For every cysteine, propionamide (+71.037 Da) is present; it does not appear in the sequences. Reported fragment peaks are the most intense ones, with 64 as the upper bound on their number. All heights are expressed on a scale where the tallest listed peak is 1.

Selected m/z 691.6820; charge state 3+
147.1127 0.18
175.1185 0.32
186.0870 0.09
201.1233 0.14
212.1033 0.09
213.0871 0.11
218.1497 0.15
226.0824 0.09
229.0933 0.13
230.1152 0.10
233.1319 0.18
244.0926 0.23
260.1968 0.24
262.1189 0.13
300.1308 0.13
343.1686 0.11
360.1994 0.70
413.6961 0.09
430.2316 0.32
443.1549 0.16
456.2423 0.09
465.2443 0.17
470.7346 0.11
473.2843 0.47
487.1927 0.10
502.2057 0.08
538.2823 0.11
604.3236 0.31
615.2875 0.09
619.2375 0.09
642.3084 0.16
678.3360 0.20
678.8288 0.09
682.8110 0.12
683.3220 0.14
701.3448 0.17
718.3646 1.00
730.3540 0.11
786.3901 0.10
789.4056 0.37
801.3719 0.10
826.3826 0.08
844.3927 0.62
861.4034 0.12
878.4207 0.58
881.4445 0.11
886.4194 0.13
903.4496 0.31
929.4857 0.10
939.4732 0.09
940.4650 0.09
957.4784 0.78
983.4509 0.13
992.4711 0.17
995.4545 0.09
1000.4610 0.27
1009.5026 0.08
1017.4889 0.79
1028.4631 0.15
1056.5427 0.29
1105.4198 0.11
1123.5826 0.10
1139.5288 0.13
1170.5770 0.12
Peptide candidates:
1. GATLSHYNIVNNANMIGQR (prob. 99%)
PTMs: none
Formula: C87H141N29O28S
Calculated monoisotopic mass: 2072.0222 Da
Precursor mass error: +1.0 ppm
Bonds covered: 13 of 18
Protein match: Medium-chain acyl-CoA ligase ACSF2, mitochondrial (ACSF2, Q17QJ1)
Species: Bos taurus
Neutral mass: 2072.024 Da
Matched peaks: y6 = 718.3646, y9 = 1017.4889, b9 = 957.4784, y3 = 360.1994, b8 = 844.3927, y4 = 473.2843, y7 = 789.4056, b5 = 430.2316, y1 = 175.1185, y8 = 903.4496, y5 = 604.3236, b10 = 1056.5427, y9-NH3 = 1000.4610, b13^2 = 678.3360, y6-NH3 = 701.3448, internal LS = 201.1233, y8-NH3 = 886.4194, internal NN = 229.0933, internal NNA = 300.1308, b11 = 1170.5770, y3-NH3 = 343.1686, b7 = 730.3540, b9-NH3^2 = 470.7346, b3 = 230.1152, a9 = 929.4857, b9-NH3 = 940.4650, internal NA = 186.0870, b9-H2O = 939.4732, b8-H2O^2 = 413.6961, b3-H2O = 212.1033, internal SHYN = 502.2057, b8-H2O = 826.3826

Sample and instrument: The sample was prepared from Bos taurus. Sample conditions: strain: German Holstein; material: kidney cortex and medulla; medium: total mixed ration, 15% crude protein. The protein sample was treated with trypsin for digestion. What were the spectra measured on? Q Exactive HF.